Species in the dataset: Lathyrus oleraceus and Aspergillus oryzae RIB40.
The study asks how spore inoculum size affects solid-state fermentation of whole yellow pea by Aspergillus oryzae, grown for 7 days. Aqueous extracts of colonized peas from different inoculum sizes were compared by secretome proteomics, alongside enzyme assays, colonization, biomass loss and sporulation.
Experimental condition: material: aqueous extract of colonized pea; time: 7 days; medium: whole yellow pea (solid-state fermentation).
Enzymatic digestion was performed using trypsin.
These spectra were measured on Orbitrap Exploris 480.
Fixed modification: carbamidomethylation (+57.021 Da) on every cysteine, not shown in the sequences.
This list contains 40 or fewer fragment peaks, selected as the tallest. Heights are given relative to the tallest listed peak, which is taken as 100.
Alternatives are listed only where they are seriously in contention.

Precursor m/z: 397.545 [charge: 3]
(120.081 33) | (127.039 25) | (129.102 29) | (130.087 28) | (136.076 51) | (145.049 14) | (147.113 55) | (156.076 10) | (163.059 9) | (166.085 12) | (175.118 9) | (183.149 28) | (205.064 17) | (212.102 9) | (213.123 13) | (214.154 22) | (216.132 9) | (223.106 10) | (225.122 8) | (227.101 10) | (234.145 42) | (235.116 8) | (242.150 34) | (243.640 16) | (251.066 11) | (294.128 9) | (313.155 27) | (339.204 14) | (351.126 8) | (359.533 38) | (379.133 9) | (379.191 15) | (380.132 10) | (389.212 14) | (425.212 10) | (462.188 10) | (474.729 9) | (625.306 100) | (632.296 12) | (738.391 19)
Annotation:
m/z 175.12: y1 +R
m/z 625.31: y5
m/z 313.16: y5++
m/z 738.39: y6 +I
m/z 359.53: y9+++ +PLQ
m/z 212.10: b3 +GGP
m/z 425.21: y7-NH3++
m/z 339.20: int(PLQ)
Potential peptides:
* GGPLQIPEHSR, high
Mods: none | Share of listed intensity explained: 28% | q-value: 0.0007 | Protein: glycerophosphodiester phosphodiesterase (AO090001000113, Q2UP49) | Protein positions: 76-86 | Protein's organism: Aspergillus oryzae | Neutral mass: 1189.613 Da | Residues whose order the peaks leave open: L4-Q5, P7-S10